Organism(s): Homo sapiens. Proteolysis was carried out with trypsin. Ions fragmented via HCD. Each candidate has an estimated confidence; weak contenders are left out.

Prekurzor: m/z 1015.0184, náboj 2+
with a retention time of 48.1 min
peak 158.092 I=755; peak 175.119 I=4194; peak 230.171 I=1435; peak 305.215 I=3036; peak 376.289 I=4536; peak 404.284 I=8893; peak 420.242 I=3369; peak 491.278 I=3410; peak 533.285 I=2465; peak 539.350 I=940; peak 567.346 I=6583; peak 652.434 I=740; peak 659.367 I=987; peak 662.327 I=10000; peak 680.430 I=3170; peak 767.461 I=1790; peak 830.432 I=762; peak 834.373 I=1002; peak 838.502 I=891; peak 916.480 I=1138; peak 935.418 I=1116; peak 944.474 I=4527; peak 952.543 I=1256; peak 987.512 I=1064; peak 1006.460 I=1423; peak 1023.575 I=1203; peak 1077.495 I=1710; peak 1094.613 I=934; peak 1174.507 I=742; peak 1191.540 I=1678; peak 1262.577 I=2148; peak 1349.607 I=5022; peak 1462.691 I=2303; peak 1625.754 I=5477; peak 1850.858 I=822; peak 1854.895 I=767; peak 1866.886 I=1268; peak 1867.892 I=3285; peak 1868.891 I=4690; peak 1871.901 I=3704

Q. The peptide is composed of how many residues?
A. Its length is 16 residues.

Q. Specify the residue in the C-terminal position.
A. Arginine, R.

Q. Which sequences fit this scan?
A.
  (tmtpro)-VYISANAATGDEQVMR - 99%

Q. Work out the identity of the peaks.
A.
y1-NH3: 158.09
y1: 175.12
tag ion: 305.22
a1: 376.29
b1: 404.28
y4: 533.29
a2: 539.35
b2: 567.35
a3: 652.43
y5: 662.33
b3: 680.43
b4: 767.46
y7: 834.37
b5: 838.50
y8: 935.42
b6: 952.54
y9: 1006.46
b7: 1023.58
y10: 1077.50
b8: 1094.61
y11-NH3: 1174.51
y11: 1191.54
y12: 1262.58
y13: 1349.61
y14: 1462.69
y15: 1625.75

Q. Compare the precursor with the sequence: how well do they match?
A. The error is -2.4 ppm relative to the theoretical m/z of 1015.0208.

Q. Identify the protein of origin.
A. TGF-beta-activated kinase 1 and MAP3K7-binding protein 2 (TAB2, Q9NYJ8), residues 387 to 402.